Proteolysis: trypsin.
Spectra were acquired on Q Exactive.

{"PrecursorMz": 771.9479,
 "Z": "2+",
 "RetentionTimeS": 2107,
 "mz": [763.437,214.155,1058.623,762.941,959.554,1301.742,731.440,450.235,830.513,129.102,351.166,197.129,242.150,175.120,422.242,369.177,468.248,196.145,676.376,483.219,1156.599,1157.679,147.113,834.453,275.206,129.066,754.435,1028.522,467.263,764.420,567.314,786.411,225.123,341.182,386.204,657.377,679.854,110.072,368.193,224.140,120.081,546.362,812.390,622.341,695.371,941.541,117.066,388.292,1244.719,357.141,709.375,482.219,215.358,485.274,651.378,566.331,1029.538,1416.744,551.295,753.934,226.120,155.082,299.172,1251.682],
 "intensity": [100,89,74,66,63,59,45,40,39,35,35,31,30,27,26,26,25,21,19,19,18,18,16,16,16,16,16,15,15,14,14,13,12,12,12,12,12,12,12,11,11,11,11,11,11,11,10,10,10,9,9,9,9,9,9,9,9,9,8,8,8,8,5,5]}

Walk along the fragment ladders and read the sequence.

The precursor ion at m/z 771.9479 carries charge 2+, so its neutral mass is 1541.881 Da.

y-ion series, C-terminus onward, starting at 19.018 (water plus a proton):
y1 147.113: +128.095 = K
y2 275.206: +128.093 = K
y3 388.292: +113.086 = L/I
y5 546.362: +158.070 = a gap that could be A + S, or G + T
y7 731.440: +185.078 = a gap that could be A + N, or G + Q
y8 830.513: +99.073 = V
y9 959.554: +129.041 = E
y10 1058.623: +99.069 = V
y11 1157.679: +99.056 = V
y12 1244.719: +87.040 = S
y13 1301.742: +57.023 = G
Last y ion to whole peptide (MH+): 241.15 = a gap that could be L/I + Q

Starting from a proton (1.007), the b series reads from the N-terminus:
b2 242.150: +241.143 = a gap that could be L/I + Q
b3 299.172: +57.022 = G
b4 386.204: +87.032 = S
b5 485.274: +99.070 = V

Combined: [241.143 Da]GSVVEV[185.078 Da][158.070 Da]LKK. These steps give only the mass of each gap. L stands for leucine or isoleucine, which have the same mass.

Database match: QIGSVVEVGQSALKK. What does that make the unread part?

- QI: calculated 241.143, observed 241.143
- GQ: calculated 185.080, observed 185.078
- SA: calculated 158.069, observed 158.070
Its calculated mass is 1541.878 Da, and the precursor gives 1541.881.

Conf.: confident, 99%
Peak assignments: 129.102 y1-H2O, 147.113 y1, 214.155 a2, 224.140 b2-H2O, 225.123 b2-NH3, 242.150 b2, 275.206 y2, 299.172 b3, 368.193 b4-H2O, 369.177 b4-NH3, 386.204 b4, 388.292 y3, 467.263 b5-H2O, 468.248 b5-NH3, 485.274 b5, 546.362 y5, 566.331 b6-H2O, 567.314 b6-NH3, 651.378 y13^2, 695.371 b7-H2O, 731.440 y7, 762.941 prec-H2O^2, 763.437 prec-NH3^2, 830.513 y8, 941.541 y9-H2O, 959.554 y9, 1058.623 y10, 1157.679 y11, 1244.719 y12, 1301.742 y13